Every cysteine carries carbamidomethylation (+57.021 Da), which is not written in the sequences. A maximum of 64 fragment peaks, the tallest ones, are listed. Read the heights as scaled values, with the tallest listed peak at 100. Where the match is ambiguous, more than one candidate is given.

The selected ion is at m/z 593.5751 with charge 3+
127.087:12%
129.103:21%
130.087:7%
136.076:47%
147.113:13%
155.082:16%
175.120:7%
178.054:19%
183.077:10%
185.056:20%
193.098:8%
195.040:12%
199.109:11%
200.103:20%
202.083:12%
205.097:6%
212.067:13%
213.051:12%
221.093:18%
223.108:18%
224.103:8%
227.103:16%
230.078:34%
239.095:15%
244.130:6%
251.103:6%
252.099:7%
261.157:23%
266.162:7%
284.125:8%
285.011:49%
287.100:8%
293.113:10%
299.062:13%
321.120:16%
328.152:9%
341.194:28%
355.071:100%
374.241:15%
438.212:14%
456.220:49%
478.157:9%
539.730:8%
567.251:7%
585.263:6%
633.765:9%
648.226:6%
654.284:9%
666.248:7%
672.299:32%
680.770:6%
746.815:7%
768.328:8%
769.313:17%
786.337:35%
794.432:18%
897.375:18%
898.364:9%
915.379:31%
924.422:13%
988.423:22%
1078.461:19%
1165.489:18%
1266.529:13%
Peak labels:
127.09,internal GP-CO
129.10,y1-H2O
130.09,y1-NH3
136.08,immonium Y
147.11,y1
155.08,internal GP
199.11,internal PE-CO
202.08,a2
212.07,b2-H2O
213.05,b2-NH3
223.11,internal SY-CO
227.10,internal PE
230.08,b2
251.10,internal SY
266.16,y2-H2O
284.13,y5-H2O++
287.10,b3
293.11,internal YE
328.15,internal PET
341.19,y3
438.21,y4-H2O
456.22,y4
539.73,y9++
567.25,y5-H2O
585.26,y5
633.77,y11++
654.28,y6-H2O
672.30,y6
746.82,y13++
768.33,y7-H2O
769.31,y7-NH3
786.34,y7
897.38,y8-H2O
898.36,y8-NH3
915.38,y8
1078.46,y9
1165.49,y10
1266.53,y11
Match: DNGPETSYENSEN(+0.98)GHK
Certainty: very strong
Alternative assignments: none in contention
Mods: deamidation on N13; Calculated mass: 1777.7027 Da; Share of listed intensity explained: 58%; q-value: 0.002; From protein: Vacuolar protein sorting-associated protein 74 (FUG_LOCUS356339, A0A4U9FDY5); Location: 82-97

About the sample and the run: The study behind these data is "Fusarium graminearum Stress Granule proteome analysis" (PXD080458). The origin of the sample is Fusarium graminearum. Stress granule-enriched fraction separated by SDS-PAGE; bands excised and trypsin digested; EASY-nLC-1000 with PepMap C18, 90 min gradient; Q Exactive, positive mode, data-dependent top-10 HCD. The protease here was trypsin. Acquisition instrument: Q Exactive.